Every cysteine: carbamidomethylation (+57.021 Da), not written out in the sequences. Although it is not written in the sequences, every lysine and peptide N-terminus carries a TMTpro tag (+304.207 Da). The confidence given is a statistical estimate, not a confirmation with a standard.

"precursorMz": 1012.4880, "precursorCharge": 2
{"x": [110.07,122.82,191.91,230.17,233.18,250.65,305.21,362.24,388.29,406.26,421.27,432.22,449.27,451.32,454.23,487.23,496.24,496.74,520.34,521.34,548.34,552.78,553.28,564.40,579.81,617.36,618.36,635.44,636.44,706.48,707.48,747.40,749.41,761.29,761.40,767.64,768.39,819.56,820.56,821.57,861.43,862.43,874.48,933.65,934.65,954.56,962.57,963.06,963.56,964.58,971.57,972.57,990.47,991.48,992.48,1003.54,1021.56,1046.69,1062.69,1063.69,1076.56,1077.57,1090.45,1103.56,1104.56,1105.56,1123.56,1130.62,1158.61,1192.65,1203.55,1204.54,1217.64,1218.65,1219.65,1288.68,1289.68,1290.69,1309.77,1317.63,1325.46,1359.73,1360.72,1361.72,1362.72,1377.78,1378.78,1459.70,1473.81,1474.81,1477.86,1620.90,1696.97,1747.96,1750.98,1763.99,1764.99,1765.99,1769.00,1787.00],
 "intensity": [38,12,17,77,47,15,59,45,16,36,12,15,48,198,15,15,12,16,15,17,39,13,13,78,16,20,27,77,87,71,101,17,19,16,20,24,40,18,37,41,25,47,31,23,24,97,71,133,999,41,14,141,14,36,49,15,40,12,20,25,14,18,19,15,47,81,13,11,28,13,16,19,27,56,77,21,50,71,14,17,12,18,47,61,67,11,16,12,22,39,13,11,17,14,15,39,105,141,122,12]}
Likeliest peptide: TPEELFHPLGADS[+79.9663]QV (probable, 90%)
Mods: phosphorylation on S13; Monoisotopic mass: 2022.9624 Da; Error: -0.5 ppm; Intensity explained: 7%; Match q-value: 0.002; Source protein: Solute carrier family 2, facilitated glucose transporter member 1 (Slc2a1, P17809); Protein's organism: Mus musculus
Peak labels: {"305.21": "cleaved tag", "768.39": "y8-H3PO4", "1021.56": "b6", "110.07": "immonium H", "406.26": "b1", "874.48": "b5", "1158.61": "b7", "761.40": "b4", "579.81": "b7^2", "1003.54": "b6-H2O", "1130.62": "a7"}

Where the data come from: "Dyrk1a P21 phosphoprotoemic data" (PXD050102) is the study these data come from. The sample under study is from Mus musculus. The sample: material: whole brain; time: postnatal day 21; extract: phosphopeptide immunoaffinity enrichment. For digestion, trypsin was used. MS2 spectra: HCD, acquired on Orbitrap Fusion.